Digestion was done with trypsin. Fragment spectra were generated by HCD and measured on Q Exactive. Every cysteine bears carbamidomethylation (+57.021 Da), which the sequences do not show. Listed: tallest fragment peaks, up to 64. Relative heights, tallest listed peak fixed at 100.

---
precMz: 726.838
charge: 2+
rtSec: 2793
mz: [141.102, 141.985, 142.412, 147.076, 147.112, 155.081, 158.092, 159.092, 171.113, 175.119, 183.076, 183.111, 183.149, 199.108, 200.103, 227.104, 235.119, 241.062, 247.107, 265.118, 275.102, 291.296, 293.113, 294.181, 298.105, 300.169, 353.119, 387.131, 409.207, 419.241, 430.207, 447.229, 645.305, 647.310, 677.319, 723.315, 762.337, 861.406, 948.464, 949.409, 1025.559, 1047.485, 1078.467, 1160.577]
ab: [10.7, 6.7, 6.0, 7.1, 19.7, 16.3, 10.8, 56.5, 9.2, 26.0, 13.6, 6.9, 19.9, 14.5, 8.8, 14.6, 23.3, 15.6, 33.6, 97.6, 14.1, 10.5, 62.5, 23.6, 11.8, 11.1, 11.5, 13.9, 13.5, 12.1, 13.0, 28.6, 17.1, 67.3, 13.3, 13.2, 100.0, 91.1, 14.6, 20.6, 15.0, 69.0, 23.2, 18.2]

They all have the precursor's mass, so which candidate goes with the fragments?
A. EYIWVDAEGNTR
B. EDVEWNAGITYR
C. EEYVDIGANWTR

Answer: A
b and y ions matched in the spectrum: 8 for A, 1 for B and 1 for C.

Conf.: firm
Fragment ions:
158.092 y1-NH3
159.092 immonium W
175.119 y1
265.118 a2
275.102 b2-H2O
293.113 b2
300.169 int(IW)
430.207 y4-NH3
447.229 y4
647.310 y6
762.337 y7
861.406 y8
1047.485 y9
1160.577 y10